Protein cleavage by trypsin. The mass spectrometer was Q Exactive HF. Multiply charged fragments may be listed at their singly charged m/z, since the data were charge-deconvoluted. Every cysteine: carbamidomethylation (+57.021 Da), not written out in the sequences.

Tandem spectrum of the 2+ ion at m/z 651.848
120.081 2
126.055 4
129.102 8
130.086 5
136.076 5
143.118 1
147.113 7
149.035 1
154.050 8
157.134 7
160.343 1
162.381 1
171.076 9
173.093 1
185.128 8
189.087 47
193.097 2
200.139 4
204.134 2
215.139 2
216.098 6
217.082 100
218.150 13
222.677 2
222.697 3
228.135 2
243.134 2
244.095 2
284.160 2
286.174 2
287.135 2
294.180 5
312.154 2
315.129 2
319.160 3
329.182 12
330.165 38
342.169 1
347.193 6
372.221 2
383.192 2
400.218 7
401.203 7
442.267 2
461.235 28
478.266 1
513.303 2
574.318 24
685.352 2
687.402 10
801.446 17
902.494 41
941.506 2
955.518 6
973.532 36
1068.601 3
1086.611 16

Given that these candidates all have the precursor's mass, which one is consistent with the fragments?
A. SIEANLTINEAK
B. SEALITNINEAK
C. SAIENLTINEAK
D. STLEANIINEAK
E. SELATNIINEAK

E, namely SELATNIINEAK. b and y ions matched in the spectrum: 9 for A, 9 for B, 7 for C, 8 for D and 13 for E.

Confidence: 99%
Marked peaks:
129.102 → y1-H2O
130.086 → y1-NH3
147.113 → y1
157.134 → int(LA-CO)
173.093 → int(AT)
185.128 → int(LA)
189.087 → a2
200.139 → y2-H2O
215.139 → int(EL-CO)
216.098 → int(TN)
217.082 → b2
218.150 → y2
228.135 → int(NI)
243.134 → int(EL)
286.174 → int(LAT)
287.135 → int(ATN)
312.154 → b3-H2O
315.129 → int(NEA)
329.182 → y3-H2O
330.165 → b3
347.193 → y3
383.192 → b4-H2O
400.218 → int(LATN)
401.203 → b4
442.267 → int(TNII)
461.235 → y4
478.266 → y9-H2O++
574.318 → y5
687.402 → y6
801.446 → y7
902.494 → y8
955.518 → y9-H2O
973.532 → y9
1068.601 → y10-H2O
1086.611 → y10